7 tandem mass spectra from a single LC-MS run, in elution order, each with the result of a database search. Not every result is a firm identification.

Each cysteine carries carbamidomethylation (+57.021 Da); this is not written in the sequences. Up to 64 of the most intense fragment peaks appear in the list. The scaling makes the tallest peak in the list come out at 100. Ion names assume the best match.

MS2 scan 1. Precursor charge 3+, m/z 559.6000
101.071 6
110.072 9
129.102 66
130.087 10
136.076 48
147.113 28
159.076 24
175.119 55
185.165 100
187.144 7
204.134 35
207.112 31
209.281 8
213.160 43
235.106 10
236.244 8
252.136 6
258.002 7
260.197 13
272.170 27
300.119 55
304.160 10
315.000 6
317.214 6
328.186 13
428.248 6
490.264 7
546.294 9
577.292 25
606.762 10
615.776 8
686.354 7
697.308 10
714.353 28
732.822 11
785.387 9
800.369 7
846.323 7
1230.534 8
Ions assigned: {"101.071": "Imm-Q", "110.072": "Imm-H", "136.076": "Imm-Y", "175.119": "y1", "185.165": "a2", "207.112": "internal AY-28", "213.160": "b2", "235.106": "internal AY", "304.160": "y2", "490.264": "y4", "577.292": "y5", "606.762": "y11-18^2", "615.776": "y11^2", "697.308": "y12^2", "714.353": "y6", "732.822": "y13^2", "785.387": "y7", "1230.534": "y11"}
Plausible peptides:
- LVAYS[Formyl]SDQAHSSVER, 0.45
- LVAYSS[Formyl]DQAHSSVER, 0.45
Source protein: Aromatic-L-amino-acid decarboxylase (DDC, P20711)

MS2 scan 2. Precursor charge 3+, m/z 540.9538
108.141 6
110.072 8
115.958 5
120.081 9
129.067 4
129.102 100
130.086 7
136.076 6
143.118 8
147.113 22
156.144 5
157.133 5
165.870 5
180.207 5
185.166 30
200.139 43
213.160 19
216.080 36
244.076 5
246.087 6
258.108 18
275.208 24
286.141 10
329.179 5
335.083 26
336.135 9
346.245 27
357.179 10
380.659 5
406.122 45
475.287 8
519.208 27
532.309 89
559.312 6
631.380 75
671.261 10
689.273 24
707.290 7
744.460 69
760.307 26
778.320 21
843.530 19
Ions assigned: {"129.102": "y1-18", "130.086": "y1-17", "147.113": "y1", "185.166": "internal VL-28", "200.139": "internal AK", "213.160": "internal VL", "258.108": "internal GEA", "275.208": "y2", "286.141": "internal VGE", "329.179": "internal EAK", "335.083": "b2", "346.245": "y3", "357.179": "internal VGEA", "406.122": "b3", "475.287": "y4", "519.208": "b4", "532.309": "y5", "631.380": "y6", "689.273": "b6-18", "707.290": "b6", "744.460": "y7", "760.307": "b7-18", "778.320": "b7", "843.530": "y8"}
Plausible peptides:
- [Carbamyl]-CMALSTAVLVGEAKK, 0.90
Source protein: Methylmalonate-semialdehyde/malonate-semialdehyde dehydrogenase [acylating], mitochondrial (ALDH6A1, Q02252); Stretches of unproven order: C1-M2, S5-T6

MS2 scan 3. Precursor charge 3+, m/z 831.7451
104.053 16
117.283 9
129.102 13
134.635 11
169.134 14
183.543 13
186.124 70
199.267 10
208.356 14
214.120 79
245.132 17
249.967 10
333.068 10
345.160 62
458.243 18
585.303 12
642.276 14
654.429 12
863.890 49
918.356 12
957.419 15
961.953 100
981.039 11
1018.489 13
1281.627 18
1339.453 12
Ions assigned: {"104.053": "Imm-M", "186.124": "a2", "214.120": "b2", "245.132": "internal ML", "345.160": "b3", "458.243": "b4", "863.890": "y16^2", "961.953": "y18^2", "1018.489": "y19^2", "1281.627": "y11"}
Plausible peptides:
- NVMLLPVGSADDGAHS[Formyl]QNEKLNR, 0.30

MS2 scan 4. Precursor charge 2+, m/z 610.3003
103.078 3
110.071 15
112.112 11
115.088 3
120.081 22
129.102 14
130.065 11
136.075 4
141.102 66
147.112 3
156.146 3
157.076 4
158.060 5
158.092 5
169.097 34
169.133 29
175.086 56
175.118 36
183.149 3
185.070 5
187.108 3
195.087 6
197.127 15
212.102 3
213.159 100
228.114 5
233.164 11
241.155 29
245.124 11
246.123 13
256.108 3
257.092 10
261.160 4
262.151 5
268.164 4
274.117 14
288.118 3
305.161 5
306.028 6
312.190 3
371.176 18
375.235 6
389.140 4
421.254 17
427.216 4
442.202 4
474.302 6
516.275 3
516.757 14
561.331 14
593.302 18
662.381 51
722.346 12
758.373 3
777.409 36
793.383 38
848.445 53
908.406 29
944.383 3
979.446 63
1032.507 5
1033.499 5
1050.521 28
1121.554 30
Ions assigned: {"120.081": "Imm-F", "158.092": "y1-17", "175.118": "y1", "213.159": "a2", "241.155": "b2", "305.161": "y2-17", "312.190": "b3", "421.254": "y3", "427.216": "b4", "593.302": "y5", "722.346": "y6", "793.383": "y7", "908.406": "y8", "979.446": "y9"}
Plausible peptides:
- [Delta:H(2)C(2)]-TLADAEGDVFR, 0.80

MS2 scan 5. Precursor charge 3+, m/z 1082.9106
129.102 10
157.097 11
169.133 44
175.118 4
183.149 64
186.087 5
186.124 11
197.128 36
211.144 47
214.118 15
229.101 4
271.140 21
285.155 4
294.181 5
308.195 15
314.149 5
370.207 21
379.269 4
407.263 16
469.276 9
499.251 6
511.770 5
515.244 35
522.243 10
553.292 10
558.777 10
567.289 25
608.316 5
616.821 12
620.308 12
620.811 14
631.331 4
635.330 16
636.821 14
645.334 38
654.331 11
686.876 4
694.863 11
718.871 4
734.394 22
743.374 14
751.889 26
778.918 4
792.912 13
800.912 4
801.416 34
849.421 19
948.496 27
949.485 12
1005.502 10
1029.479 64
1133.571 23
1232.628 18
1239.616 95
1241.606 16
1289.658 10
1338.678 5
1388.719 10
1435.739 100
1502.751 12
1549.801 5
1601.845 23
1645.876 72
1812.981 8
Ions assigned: none made
Plausible peptides: unassigned

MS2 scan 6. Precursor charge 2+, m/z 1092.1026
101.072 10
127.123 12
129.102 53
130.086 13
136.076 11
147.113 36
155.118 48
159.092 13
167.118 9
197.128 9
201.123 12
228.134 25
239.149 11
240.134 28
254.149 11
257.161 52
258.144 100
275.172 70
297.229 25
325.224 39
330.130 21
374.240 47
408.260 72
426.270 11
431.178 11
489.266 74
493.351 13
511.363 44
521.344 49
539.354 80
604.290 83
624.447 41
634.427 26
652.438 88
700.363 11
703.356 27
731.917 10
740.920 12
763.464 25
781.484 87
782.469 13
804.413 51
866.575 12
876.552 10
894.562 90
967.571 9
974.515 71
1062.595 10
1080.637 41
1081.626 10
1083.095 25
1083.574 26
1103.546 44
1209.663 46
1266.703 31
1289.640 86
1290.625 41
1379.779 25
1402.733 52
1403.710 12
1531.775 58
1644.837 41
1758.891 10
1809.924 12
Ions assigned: {"101.072": "Imm-Q", "127.123": "a1", "129.102": "y1-18", "130.086": "y1-17", "147.113": "y1", "155.118": "b1", "159.092": "Imm-W", "201.123": "internal TV", "228.134": "internal VQ", "257.161": "y2-18", "258.144": "y2-17", "275.172": "y2", "297.229": "a3", "325.224": "b3", "330.130": "internal VDD", "374.240": "y3", "408.260": "b4-18", "426.270": "b4", "431.178": "internal TVDD", "489.266": "y4", "521.344": "b5-18", "539.354": "b5", "604.290": "y5", "624.447": "a6", "634.427": "b6-18", "652.438": "b6", "703.356": "y6", "731.917": "b13-18^2", "740.920": "b13^2", "763.464": "b7-18", "781.484": "b7", "804.413": "y7", "866.575": "a8", "876.552": "b8-18", "894.562": "b8", "974.515": "y9", "1080.637": "b9", "1083.095": "prec-18^2", "1083.574": "prec-17^2", "1103.546": "y10", "1266.703": "b11", "1289.640": "y11", "1379.779": "b12", "1402.733": "y12", "1531.775": "y13", "1644.837": "y14"}
Plausible peptides:
- [Delta:H(2)C(2)]-KGLTLIELWEGLTVDDVQK, 0.90
Source protein: Succinyl-CoA:3-ketoacid coenzyme A transferase 1, mitochondrial (OXCT1, P55809); Stretches of unproven order: G2-L3

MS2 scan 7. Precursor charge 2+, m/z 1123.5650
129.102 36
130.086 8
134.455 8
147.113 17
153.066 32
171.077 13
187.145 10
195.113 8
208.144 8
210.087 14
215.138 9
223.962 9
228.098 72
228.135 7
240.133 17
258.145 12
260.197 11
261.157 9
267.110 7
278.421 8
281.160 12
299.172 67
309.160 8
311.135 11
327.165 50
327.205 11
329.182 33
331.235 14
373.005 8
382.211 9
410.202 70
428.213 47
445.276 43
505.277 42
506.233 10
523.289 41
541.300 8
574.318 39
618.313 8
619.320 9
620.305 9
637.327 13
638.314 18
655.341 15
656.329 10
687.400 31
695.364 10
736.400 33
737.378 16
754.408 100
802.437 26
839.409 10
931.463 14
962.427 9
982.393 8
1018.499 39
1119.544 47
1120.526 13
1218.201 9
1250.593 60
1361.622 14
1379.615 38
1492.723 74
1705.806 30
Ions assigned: {"129.102": "y1-18", "130.086": "y1-17", "147.113": "y1", "153.066": "b2-18", "171.077": "b2", "187.145": "internal TL-28", "210.087": "b3-18", "215.138": "internal TL", "228.098": "b3", "228.135": "internal LN", "240.133": "internal GVT-18", "258.145": "internal GVT", "260.197": "y2", "299.172": "a4", "309.160": "b4-18", "327.165": "b4", "327.205": "internal LNV", "329.182": "internal TLN", "331.235": "y3", "410.202": "b5-18", "428.213": "b5", "445.276": "y4", "523.289": "b6-18", "541.300": "b6", "574.318": "y5", "637.327": "b7-18", "638.314": "b7-17", "655.341": "b7", "687.400": "y6", "736.400": "b8-18", "737.378": "b8-17", "754.408": "b8", "802.437": "y7", "931.463": "y8", "1018.499": "y9", "1119.544": "y10", "1250.593": "y11", "1361.622": "y12-18", "1379.615": "y12", "1492.723": "y13", "1705.806": "y15"}
Plausible peptides:
- [Acetyl]-GAGVTLNVLEMTSEDLENALK, 0.65

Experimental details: In terms of species, the sample is from Homo sapiens. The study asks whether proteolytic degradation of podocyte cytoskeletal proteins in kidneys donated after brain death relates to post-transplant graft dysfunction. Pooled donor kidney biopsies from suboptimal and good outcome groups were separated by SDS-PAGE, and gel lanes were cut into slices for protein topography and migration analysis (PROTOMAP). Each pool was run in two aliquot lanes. Conditions of this sample: run type: fraction series; material: kidney cortex biopsy, pooled; fraction: gel slice 13. The protease here was trypsin. Spectra were acquired on Q Exactive HF.